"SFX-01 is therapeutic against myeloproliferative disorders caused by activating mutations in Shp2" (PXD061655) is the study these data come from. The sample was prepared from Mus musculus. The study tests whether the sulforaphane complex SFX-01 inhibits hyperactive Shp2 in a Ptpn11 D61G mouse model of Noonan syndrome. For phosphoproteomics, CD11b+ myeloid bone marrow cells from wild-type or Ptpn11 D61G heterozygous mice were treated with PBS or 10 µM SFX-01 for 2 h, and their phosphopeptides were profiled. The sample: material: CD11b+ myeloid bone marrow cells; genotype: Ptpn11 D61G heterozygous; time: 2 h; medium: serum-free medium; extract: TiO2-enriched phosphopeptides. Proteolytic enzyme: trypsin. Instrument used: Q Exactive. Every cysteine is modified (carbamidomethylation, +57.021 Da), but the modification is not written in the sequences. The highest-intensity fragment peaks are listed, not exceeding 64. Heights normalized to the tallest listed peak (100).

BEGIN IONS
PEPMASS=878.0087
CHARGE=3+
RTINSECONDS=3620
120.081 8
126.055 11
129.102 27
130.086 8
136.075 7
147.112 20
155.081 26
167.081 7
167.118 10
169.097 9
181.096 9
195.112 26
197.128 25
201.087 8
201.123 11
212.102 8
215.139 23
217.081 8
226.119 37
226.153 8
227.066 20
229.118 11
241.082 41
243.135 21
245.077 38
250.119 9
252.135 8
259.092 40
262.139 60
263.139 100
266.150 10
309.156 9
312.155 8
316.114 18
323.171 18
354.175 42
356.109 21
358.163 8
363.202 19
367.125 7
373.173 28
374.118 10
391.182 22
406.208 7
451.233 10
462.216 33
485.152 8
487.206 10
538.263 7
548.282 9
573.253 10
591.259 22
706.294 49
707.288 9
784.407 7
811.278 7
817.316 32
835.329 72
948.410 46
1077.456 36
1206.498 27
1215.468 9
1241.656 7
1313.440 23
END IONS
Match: LSEQS[Phospho]GEEEEDLEEIEDEAEDK
Certainty: 0.85
Lower-ranked matches: LS[Phospho]EQSGEEEEDLEEIEDEAEDK (prob. 0.10)
The peaks do not settle the modification site.
Modifications: phosphorylation on S5
Molecular formula: C102H159N24O55P
Precursor error: -2.9 ppm
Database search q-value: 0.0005
Neutral mass: 2631.004 Da
Fragment matches (top candidate): y1-H2O at 129.102, y1-NH3 at 130.086, y1 at 147.112, EA internal at 201.087, b2 at 201.123, LE-CO internal at 215.139, SE internal at 217.081, ED-H2O internal at 227.066, DL internal at 229.118, EE-H2O internal at 241.082, LE internal at 243.135, ED internal at 245.077, EE internal at 259.092, y2 at 262.139, b3-H2O at 312.155, GEE internal at 316.114, EED-H2O internal at 356.109, EDL internal at 358.163, y3-H2O at 373.173, EED internal at 374.118, y3 at 391.182, y4 at 462.216, y5-H2O at 573.253, y5 at 591.259, y6 at 706.294, b7 at 811.278, y7-H2O at 817.316, y7 at 835.329, y8 at 948.410, y9 at 1077.456, y10 at 1206.498, b11-H3PO4 at 1215.468, b11 at 1313.440